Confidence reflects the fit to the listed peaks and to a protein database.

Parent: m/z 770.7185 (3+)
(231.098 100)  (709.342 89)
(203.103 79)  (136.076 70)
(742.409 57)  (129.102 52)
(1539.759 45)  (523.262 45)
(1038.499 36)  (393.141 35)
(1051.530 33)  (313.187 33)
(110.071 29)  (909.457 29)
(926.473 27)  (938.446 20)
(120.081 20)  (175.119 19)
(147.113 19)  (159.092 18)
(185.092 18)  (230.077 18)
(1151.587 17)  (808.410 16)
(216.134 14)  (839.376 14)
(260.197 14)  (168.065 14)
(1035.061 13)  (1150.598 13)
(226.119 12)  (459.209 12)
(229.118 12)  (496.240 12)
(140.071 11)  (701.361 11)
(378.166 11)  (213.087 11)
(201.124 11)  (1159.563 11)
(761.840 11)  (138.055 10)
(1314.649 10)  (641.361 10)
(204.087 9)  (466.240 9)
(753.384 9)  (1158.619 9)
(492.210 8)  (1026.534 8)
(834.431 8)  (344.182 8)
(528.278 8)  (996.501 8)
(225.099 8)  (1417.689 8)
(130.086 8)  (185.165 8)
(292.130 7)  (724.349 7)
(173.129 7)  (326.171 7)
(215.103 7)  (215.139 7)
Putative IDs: {"TEIDPSKPQYIETVWGAGYR": "99%"}
Calculated mass: 2309.1328 Da
Mass error: +0.4 ppm
Intensity explained: 61%
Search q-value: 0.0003
Observed mass: 2309.134 Da
Fragment assignments: imm(Y) 136.08; imm(W) 159.09; internal TV-CO 173.13; y1 175.12; internal PS 185.09; internal TV 201.12; a2 203.10; b2-H2O 213.09; internal SK 216.13; internal PQ 226.12; internal ID 229.12; b2 231.10; internal QY 292.13; internal PSK 313.19; b3-H2O 326.17; b3 344.18; b4 459.21; y4 466.24; y5 523.26; internal PSKPQY 701.36; y6 709.34; b7-H2O 753.38; y7 808.41; y14++ 834.43; y8 909.46; y16++ 926.47; b9 996.50; y9 1038.50; y10 1151.59; b10 1159.56; y11 1314.65; y13 1539.76

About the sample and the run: The proteins had been digested by trypsin. Fragment spectra were generated by HCD and measured on Orbitrap Exploris 480.